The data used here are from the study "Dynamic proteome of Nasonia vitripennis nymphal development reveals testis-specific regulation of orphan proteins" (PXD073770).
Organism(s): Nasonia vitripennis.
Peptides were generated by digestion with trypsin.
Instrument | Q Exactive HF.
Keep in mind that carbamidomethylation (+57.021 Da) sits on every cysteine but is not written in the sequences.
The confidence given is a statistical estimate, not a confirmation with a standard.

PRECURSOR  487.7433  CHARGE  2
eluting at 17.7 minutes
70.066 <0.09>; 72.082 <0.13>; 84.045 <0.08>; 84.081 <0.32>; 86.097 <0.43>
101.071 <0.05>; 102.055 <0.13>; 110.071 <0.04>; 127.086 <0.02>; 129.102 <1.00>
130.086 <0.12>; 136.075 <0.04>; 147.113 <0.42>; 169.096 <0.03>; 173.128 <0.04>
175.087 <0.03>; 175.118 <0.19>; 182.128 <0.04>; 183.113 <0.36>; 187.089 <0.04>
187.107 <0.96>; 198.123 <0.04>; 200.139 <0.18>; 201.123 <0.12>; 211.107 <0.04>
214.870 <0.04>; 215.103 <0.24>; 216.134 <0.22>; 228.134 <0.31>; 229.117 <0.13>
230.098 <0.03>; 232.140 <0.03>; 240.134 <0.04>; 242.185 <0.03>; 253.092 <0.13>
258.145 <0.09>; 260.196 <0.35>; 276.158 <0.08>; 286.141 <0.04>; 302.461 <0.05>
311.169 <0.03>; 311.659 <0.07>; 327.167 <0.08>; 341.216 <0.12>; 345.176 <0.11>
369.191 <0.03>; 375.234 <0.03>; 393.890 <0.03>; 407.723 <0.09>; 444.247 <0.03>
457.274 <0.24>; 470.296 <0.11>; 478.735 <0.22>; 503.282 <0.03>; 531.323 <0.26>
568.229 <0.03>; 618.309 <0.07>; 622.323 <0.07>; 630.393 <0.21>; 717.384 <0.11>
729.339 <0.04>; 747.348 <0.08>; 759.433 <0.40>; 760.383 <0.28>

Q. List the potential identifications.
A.
- QVEDNLEK, 99%

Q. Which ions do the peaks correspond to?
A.
- 72.082: imm. V
- 84.045: imm. E-H2O
- 84.081: imm. K-NH3
- 86.097: imm. L/I
- 101.071: a1
- 102.055: imm. E
- 129.102: y1-H2O
- 130.086: y1-NH3
- 147.113: y1
- 200.139: a2
- 211.107: b2-NH3
- 228.134: b2
- 258.145: y2-H2O
- 276.158: y2
- 478.735: p-H2O++
- 503.282: y4
- 618.309: y5
- 729.339: y6-H2O
- 747.348: y6